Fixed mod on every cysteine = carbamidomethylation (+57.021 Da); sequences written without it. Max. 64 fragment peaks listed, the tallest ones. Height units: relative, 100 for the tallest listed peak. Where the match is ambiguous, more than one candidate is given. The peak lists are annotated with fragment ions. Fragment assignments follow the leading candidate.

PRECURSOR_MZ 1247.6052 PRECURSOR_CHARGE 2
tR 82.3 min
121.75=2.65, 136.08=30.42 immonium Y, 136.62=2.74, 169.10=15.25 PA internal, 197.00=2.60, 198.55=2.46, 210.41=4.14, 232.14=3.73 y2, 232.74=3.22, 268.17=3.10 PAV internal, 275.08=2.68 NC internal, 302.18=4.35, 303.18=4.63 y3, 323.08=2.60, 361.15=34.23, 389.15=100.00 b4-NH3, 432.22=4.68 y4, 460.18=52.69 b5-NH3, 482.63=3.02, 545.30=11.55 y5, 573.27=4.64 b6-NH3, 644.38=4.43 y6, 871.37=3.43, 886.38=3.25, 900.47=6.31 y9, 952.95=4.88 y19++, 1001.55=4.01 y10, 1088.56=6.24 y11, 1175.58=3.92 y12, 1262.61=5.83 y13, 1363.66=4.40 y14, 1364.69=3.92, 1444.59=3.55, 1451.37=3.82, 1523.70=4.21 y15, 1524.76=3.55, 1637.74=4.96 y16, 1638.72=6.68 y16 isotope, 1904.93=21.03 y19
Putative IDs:
1. ANGYAIPAVNCTSSSTANAVLEAGR [confident, 99%]
PTMs: only the fixed ones; Formula: C103H168N32O38S; Share of listed intensity explained: 79%; Taxon: Phaeodactylum tricornutum; Order taken from the database: A1-I6, P7-V9, A17-A19, G24-R25

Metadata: The biological material was derived from Phaeodactylum tricornutum. Experimental condition: strain: Pt1 CCMP2561; material: cells; time: 7 days. enzyme=trypsin. Mass spectrometer Q Exactive HF, fragmentation HCD.